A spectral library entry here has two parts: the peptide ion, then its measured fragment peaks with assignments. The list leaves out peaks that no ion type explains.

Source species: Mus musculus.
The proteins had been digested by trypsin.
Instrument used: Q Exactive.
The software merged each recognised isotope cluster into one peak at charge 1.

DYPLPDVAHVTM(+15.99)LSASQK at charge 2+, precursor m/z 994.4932
147.113 14 y1
183.150 79 int(PL-28)
185.092 4 int(PD-28)
201.123 3 int(VT)
209.104 3 int(AH)
209.140 4 int(HV-28)
211.144 43 int(PL)
213.087 40 int(PD)
216.098 8 int(SQ)
237.135 5 int(HV)
251.103 100 a2
257.161 9 y2-18
258.145 21 y2-17
275.172 7 y2
279.098 89 b2
308.172 13 int(VAH)
312.155 35 int(PDV)
326.173 3 int(LPD)
344.195 3 y3-18
358.142 3 b3-18
362.206 27 y3
376.152 78 b3
383.194 18 int(PDVA)
423.225 12 int(PLPD)
433.245 15 y4
593.332 3 int(PLPDVA)
619.320 26 int(PDVAHV)
633.355 8 y6
716.394 9 y7-64
750.395 3 y14^2
881.442 17 y8
916.512 30 y9-64
980.498 34 y9
1117.567 9 y10
1188.597 14 y11
1435.757 83 y14-64
1499.756 17 y14
Conf.: 99%

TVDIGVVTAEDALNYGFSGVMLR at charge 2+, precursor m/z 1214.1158
171.113 3 int(IG)
173.129 42 a2
175.119 24 y1
183.113 6 b2-18
201.124 60 b2
215.103 3 int(VD)
229.119 14 int(DI)
256.167 7 int(GVV)
270.180 13 int(IGV)
286.140 30 int(DIG)
288.203 9 y2
298.141 9 b3-18
316.151 79 b3
357.214 16 int(GVVT)
385.210 27 int(VDIG)
401.240 5 a4
402.218 5 y3-17
419.244 14 y3
429.238 4 b4
458.262 5 a5
468.246 48 b5-18
486.257 29 b5
567.315 25 b6-18
575.337 14 y5
585.325 14 b6
662.368 19 y6
666.385 7 b7-18
809.443 10 y7
866.456 42 y8
1029.520 31 y9
1143.564 46 y10
1256.651 24 y11
1327.680 85 y12
1442.706 40 y13
1571.749 49 y14
1642.793 25 y15
1725.817 3 y16-18
1743.842 100 y16
1842.903 69 y17
Conf.: 99%